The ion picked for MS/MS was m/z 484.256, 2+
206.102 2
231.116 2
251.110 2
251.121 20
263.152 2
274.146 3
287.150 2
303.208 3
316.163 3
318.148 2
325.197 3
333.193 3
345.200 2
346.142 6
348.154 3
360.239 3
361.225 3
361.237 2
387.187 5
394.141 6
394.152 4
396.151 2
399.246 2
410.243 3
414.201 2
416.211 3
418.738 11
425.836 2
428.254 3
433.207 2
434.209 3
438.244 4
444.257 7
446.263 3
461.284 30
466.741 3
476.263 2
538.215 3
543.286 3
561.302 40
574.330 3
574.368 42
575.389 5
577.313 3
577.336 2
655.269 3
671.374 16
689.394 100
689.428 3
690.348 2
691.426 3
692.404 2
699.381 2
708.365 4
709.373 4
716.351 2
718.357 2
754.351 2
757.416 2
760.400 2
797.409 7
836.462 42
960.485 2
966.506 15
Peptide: MFDLTGRK (0.99)
Elemental formula: C42H70N12O12S
Explained intensity: 60%
Peak identities: a2 (251.121) | y2 (303.208) | y6 2+ (345.200) | y3 (360.239) | int DLTG (387.187) | b3 (394.141) | y7 2+ (418.738) | y4-NH3 (444.257) | y4 (461.284) | y5 (574.368) | y6-H2O (671.374) | y6 (689.394) | y7 (836.462)

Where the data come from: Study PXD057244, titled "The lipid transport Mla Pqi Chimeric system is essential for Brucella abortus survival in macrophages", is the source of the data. Origin (species): Brucella abortus. The study characterises Mpc, a lipid transport complex with homology to the Mla and Pqi systems, in Brucella abortus, looking at its roles in envelope stress tolerance, macrophage survival and outer membrane vesicle lipid composition. This proteomics dataset is a Strep-tag pull-down of MpcA from a strain carrying chromosomal MpcA-StrepTag, used to identify its interaction partners. Sample details: material: cell lysate; extract: Strep-tag affinity pull-down of MpcA (MagStrep XT beads). Protease for the digest: trypsin. Instrument = timsTOF Pro.